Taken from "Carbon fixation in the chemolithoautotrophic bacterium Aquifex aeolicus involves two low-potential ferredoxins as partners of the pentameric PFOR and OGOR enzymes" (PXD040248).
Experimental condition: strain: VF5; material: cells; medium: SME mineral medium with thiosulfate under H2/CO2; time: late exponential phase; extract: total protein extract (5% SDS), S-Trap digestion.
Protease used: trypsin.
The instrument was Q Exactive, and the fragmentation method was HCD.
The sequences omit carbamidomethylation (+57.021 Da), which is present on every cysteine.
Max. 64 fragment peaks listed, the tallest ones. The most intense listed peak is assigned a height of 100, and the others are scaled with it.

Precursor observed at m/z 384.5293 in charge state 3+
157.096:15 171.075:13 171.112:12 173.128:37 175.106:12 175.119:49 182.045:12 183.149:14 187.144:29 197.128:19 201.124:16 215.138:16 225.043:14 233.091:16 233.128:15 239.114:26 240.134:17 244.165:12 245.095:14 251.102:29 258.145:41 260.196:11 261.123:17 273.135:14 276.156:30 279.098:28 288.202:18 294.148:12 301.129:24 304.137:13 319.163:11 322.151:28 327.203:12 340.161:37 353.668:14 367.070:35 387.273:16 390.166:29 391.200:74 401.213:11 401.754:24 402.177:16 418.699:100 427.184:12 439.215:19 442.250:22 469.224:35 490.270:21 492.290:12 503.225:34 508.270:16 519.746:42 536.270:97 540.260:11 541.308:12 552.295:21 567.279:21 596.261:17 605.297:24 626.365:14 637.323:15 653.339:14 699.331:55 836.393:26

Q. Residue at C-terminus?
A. K = lysine.

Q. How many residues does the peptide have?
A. The peptide is 9 residues long.

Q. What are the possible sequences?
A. ITTHYPYEK [99%]

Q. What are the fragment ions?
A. 276.16 = y2+, 439.22 = y3+, 536.27 = y4+, 699.33 = y5+, 836.39 = y6+, 418.70 = y6++, 469.22 = y7++, 519.75 = y8++, 215.14 = b2+, 258.15 = y2-H2O+, 197.13 = b2-H2O+, 187.14 = a2+, 322.15 = int(TTH-H2O), 340.16 = int(TTH), 390.17 = int(PYE), 402.18 = int(THY), 503.23 = int(TTHY)

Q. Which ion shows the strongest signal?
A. m/z 418.699 represents y6++, namely the last 6 residues (HYPYEK), charge 2+.